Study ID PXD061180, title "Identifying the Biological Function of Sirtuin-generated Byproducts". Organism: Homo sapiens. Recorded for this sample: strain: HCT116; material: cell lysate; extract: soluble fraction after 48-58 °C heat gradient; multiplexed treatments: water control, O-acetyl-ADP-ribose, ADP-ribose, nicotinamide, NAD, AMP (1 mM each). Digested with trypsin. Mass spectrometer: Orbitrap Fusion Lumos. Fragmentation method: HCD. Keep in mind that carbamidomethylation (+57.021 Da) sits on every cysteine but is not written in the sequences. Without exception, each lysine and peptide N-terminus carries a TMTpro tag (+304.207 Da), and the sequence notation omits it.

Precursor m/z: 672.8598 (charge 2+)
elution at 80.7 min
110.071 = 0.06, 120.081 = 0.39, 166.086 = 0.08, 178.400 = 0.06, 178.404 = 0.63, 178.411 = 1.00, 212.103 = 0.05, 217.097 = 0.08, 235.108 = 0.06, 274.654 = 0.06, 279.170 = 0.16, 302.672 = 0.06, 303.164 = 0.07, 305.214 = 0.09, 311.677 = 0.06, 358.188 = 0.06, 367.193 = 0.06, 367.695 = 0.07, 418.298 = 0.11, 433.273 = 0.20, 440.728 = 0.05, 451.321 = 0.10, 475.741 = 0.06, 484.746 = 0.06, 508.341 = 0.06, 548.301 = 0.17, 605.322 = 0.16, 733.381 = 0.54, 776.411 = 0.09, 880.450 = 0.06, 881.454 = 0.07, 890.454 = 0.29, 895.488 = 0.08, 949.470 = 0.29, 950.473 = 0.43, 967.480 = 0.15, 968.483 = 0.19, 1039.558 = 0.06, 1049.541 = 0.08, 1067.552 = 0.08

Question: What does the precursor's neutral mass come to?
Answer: Applying (m/z − 1.00728) × 2 yields 1343.705 Da.

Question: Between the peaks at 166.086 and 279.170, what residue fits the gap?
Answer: Difference 113.084, in line with leucine or isoleucine (L/I) (residue mass 113.084).

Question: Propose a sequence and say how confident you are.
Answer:
* QDGQFSVLF	very high

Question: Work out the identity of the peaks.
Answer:
- 120.08: imm(F)
- 166.09: y_1
- 279.17: y_2
- 305.21: intact tag
- 433.27: b_1
- 548.30: b_2
- 605.32: b_3
- 733.38: b_4
- 880.45: b_5
- 881.45: b_5 isotope
- 949.47: b_6-H2O
- 967.48: b_6

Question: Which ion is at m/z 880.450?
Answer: Peak m/z 880.450 -> b_5: the first 5 residues (QDGQF), charge 1+.

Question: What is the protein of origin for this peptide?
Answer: Alpha-2-HS-glycoprotein (AHSG, P12763, Bos taurus), residues 121 to 129.